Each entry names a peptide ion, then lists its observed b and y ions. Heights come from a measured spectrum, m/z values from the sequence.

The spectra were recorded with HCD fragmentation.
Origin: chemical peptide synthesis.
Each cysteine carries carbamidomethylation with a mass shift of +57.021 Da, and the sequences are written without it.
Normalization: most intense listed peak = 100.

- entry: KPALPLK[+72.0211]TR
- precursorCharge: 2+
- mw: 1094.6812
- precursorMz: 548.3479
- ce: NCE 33
M/Z,RA,Ion
175.1190,8.3,y1
226.1550,9.8,b2
276.1666,1.7,y2
297.1921,3.3,b3
343.7134,5.2,y5^2
400.2554,2.7,y6^2
410.2762,18.0,b4
476.2827,1.6,y3
484.3004,13.0,y8^2
589.3668,4.2,y4
686.4196,100.0,y5
799.5036,26.2,y6
870.5407,35.2,y7
967.5935,74.0,y8
$$$$

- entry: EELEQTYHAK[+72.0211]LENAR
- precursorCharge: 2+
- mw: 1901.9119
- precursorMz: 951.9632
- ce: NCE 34
M/Z,RA,Ion
175.1190,25.8,y1
246.1561,10.2,y2
259.0925,54.1,b2
360.1990,21.4,y3
372.1765,14.9,b3
489.2416,22.1,y4
501.2191,8.1,b4
505.7725,18.4,y8^2
587.3042,6.5,y9^2
602.3256,29.1,y5
637.8280,8.7,y10^2
701.8573,5.1,y11^2
730.3254,6.4,b6
766.3786,9.9,y12^2
772.3674,1.4,b12^2
802.4418,49.0,y6
822.9207,14.3,y13^2
873.4789,92.8,y7
887.4420,6.0,y14^2
1010.5378,100.0,y8
1030.4476,8.2,b8
1101.4847,7.3,b9
1173.6011,64.7,y9
1274.6488,60.9,y10
1301.6008,6.7,b10
1402.7074,29.8,y11
1414.6849,4.3,b11
1531.7500,19.0,y12
1543.7275,3.3,b12
1644.8340,3.2,y13
1657.7704,1.3,b13
$$$$

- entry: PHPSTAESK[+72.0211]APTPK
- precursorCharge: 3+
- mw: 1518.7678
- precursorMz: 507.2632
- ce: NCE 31
M/Z,RA,Ion
147.1128,24.8,y1
221.6366,17.8,y4^2
235.1190,100.0,b2
244.1656,98.6,y2
257.1552,11.2,y5^2
260.6294,2.0,b5^2
296.1479,6.9,b6^2
332.1717,2.8,b3
345.2133,24.1,y3
360.6692,6.1,b7^2
400.7292,13.2,y7^2
404.1852,3.6,b8^2
419.2037,11.0,b4
442.2660,76.0,y4
504.2433,6.8,b9^2
513.3031,94.0,y5
520.2514,26.0,b5
539.7618,3.3,b10^2
588.2882,0.8,b11^2
591.2885,39.9,b6
643.3353,4.9,y12^2
713.4192,44.2,y6
720.3311,35.3,b7
800.4512,57.2,y7
807.3632,18.2,b8
929.4938,16.5,y8
1000.5309,2.0,y9
1007.4792,6.0,b9
1078.5164,6.4,b10
1101.5786,1.4,y10
1188.6107,1.5,y11
$$$$

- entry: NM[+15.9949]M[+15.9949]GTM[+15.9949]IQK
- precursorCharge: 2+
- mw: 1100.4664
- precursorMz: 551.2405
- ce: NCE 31
M/Z,RA,Ion
147.1128,100.0,y1
262.0856,57.3,b2
275.1714,23.5,y2
388.2554,9.2,y3
409.1210,18.0,b3
420.7013,5.7,y7^2
466.1425,4.9,b4
494.2190,21.3,y8^2
535.2908,23.3,y4
567.1901,1.9,b5
636.3385,20.8,y5
693.3600,68.8,y6
714.2255,10.9,b6
827.3096,2.7,b7
840.3954,41.8,y7
$$$$